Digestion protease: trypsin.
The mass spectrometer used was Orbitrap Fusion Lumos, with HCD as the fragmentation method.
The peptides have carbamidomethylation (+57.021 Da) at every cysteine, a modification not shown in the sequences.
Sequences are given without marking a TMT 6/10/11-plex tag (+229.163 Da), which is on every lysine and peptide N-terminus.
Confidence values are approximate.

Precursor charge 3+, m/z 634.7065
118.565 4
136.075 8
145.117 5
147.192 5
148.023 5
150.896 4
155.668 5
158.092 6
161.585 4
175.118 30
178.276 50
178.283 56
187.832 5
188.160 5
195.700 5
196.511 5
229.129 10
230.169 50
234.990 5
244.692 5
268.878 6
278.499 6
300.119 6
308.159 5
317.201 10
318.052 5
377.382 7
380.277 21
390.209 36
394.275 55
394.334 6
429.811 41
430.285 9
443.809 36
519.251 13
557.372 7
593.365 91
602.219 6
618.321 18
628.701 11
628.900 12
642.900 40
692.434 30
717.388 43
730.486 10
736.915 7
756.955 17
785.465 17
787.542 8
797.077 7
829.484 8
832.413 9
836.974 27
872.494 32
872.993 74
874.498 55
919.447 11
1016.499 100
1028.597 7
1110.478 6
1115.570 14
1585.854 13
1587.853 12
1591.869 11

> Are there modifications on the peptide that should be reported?
None to report.

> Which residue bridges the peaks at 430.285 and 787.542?
That is a gap of 357.257, so it matches lysine (K) with a TMT 6/10/11-plex tag (residue mass 357.258).

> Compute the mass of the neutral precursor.
With 1.00728 as the proton mass, (m/z − 1.00728) × 3 = 1901.098 Da.

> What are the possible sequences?
SLKVPSDVVEGSAR
ID confidence: 0.99
Other contenders: -

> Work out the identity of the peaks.
| m/z | ion |
|---|---|
| 158.092 | y1-NH3 |
| 175.118 | y1 |
| 229.129 | y2-NH3 |
| 230.169 | intact tag |
| 300.119 | internal PSD |
| 317.201 | b1 |
| 390.209 | y4 |
| 394.275 | b3++ |
| 430.285 | b2 |
| 443.809 | b4++ |
| 519.251 | y5 |
| 593.365 | b7++ |
| 618.321 | y6 |
| 628.701 | precursor-H2O+++ |
| 642.900 | b8++ |
| 692.434 | b9++ |
| 717.388 | y7 |
| 736.915 | y12++ |
| 756.955 | b10++ |
| 785.465 | b11++ |
| 787.542 | b3 |
| 832.413 | y8 |
| 919.447 | y9 |
| 1016.499 | y10 |
| 1115.570 | y11 |

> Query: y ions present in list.
y1, y4, y5, y6, y7, y8, y9, y10, y11 and y12.

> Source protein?
Pregnancy zone protein-like (LOC611458, A0A8P0NTM6, Canis lupus), residues 935 to 948 (other genes whose proteins hold it: 9).